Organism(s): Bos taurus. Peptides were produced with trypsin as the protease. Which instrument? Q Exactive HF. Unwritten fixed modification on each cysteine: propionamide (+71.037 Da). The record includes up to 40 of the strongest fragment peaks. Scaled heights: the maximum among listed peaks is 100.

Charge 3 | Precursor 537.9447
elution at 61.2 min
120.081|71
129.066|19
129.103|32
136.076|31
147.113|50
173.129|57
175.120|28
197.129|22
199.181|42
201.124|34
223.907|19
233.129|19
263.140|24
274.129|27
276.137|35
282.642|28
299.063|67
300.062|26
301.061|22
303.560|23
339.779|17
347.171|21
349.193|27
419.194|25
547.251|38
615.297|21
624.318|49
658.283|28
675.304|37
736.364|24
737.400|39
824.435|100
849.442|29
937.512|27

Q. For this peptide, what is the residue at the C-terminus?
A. Lysine, written K.

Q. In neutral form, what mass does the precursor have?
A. 1610.812 Da, found by subtracting 1.00728 from the m/z and multiplying the difference by 3.

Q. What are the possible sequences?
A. PYTGQQISLFQAMK (99%)

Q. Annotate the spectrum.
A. immonium F 120.08; y1-H2O 129.10; immonium Y 136.08; y1 147.11; internal IS-CO 173.13; internal IS 201.12; a2 233.13; internal FQ 276.14; internal FQA 347.17; y3 349.19; b4 419.19; b5 547.25; y5 624.32; b6-NH3 658.28; b6 675.30; y6 737.40; y7 824.44; y8 937.51

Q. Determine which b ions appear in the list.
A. b4, b5 and b6.

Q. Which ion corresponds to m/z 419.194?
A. Ion b4 is the peak at m/z 419.194: the first 4 residues (PYTG), charge 1+.

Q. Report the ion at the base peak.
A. m/z 824.435 represents y7, namely the last 7 residues (SLFQAMK), charge 1+.